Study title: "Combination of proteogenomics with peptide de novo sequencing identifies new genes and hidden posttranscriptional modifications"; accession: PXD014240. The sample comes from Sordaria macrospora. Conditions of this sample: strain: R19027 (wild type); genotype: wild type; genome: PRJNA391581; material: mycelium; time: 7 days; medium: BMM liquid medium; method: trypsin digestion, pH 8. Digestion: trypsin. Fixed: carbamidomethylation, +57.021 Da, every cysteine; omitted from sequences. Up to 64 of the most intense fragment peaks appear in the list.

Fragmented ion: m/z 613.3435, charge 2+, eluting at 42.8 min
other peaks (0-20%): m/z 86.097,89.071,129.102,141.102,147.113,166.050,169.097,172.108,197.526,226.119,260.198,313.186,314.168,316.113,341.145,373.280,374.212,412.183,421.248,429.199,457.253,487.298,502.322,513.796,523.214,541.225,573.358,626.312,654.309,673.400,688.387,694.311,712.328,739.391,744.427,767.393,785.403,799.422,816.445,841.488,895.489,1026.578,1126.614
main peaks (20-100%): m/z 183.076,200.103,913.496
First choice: AQIPQDAELLK 0.99
Calculated mass: 1224.6714 Da
Error: +0.9 ppm
Cleavages seen: 9 of 10
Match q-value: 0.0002
Protein's organism: Sordaria macrospora
Specificity: one end was not made by the enzyme
Order taken from the database: A1-Q2
Peaks accounted for: 200.103 b2; 913.496 y8; 183.076 b2-NH3; 457.253 y8^2; 654.309 PQDAEL internal; 1026.578 y9; 313.186 b3; 541.225 PQDAE internal; 341.145 PQD internal; 688.387 y6; 86.097 imm L/I; 573.358 y5; 816.445 y7; 226.119 PQ internal; 412.183 PQDA internal; 373.280 y3; 147.113 y1; 172.108 a2; 799.422 y7-NH3; 502.322 y4; 513.796 y9^2; 895.489 y8-H2O; 260.198 y2; 314.168 AEL internal; 316.113 DAE internal; 429.199 DAEL internal; 129.102 y1-H2O